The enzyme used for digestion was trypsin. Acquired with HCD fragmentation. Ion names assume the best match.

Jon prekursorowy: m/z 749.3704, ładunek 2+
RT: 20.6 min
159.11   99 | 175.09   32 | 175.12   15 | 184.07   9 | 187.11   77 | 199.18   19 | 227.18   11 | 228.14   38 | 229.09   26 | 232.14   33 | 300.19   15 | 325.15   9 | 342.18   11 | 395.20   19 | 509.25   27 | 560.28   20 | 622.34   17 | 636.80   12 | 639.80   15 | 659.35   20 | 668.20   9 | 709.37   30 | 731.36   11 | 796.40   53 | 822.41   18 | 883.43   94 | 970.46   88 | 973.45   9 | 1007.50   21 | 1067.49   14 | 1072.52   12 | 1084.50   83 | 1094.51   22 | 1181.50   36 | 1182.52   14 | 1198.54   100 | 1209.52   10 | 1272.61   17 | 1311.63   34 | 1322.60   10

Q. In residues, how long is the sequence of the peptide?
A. A total of 14 residues.

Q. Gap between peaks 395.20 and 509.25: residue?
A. Subtraction gives 114.05, which matches the residue mass of asparagine (N) (114.04).

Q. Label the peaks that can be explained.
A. y1 at 175.12; y2 at 232.14; y3 at 395.20; y4 at 509.25; y5 at 622.34; y6 at 709.37; y7 at 796.40; y8 at 883.43; y9 at 970.46; y10 at 1084.50; y11 at 1198.54; y12 at 1311.63; b2 at 187.11; b3 at 300.19; y10-NH3 at 1067.49; a2 at 159.11; int IN at 228.14; int NN at 229.09; int INN at 342.18

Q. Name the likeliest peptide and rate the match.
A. SVINNSSSSINYGR (0.99)

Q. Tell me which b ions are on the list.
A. b2 and b3.